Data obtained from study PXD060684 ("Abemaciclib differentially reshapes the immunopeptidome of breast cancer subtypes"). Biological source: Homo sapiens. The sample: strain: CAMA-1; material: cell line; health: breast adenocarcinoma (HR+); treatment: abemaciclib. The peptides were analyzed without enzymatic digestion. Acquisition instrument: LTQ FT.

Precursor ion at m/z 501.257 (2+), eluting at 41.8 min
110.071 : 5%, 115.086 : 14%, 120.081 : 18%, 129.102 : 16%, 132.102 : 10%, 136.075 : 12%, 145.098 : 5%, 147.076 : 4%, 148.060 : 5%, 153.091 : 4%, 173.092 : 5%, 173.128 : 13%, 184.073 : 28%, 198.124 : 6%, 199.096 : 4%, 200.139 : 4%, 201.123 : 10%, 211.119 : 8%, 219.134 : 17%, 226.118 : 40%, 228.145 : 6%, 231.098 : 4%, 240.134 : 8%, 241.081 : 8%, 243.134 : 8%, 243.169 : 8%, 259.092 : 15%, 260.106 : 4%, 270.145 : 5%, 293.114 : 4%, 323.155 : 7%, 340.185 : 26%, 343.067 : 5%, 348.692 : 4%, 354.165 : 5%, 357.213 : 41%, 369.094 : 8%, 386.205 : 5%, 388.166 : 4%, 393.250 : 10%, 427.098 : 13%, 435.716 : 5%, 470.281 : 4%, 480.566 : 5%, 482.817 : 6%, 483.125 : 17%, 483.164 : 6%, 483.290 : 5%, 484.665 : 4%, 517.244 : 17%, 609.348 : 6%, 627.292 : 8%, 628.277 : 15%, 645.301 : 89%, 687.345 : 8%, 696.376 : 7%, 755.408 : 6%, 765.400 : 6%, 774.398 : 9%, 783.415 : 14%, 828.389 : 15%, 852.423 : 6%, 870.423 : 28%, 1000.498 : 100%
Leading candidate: KEAGMQPQL
Assignment confidence: almost certain, 98%
Other contenders: none found
Molecular formula: C42H72N12O14S
Calculated monoisotopic mass: 1000.5012 Da
Observed mass: 1000.499 Da
Fragment assignments: b(6)+ (645.301), y(3)+ (357.213), b(8)+ (870.423), y(3)-NH3+ (340.185), b(5)+ (517.244), b(6)-NH3+ (628.277), y(1)+ (132.102), b(6)-H2O+ (627.292), b(2)-H2O+ (240.134), y(2)-NH3+ (243.134), b(6)++ (323.155), b(8)++ (435.716), b(4)+ (386.205), internal AGMQ (388.166), internal AGM (260.106)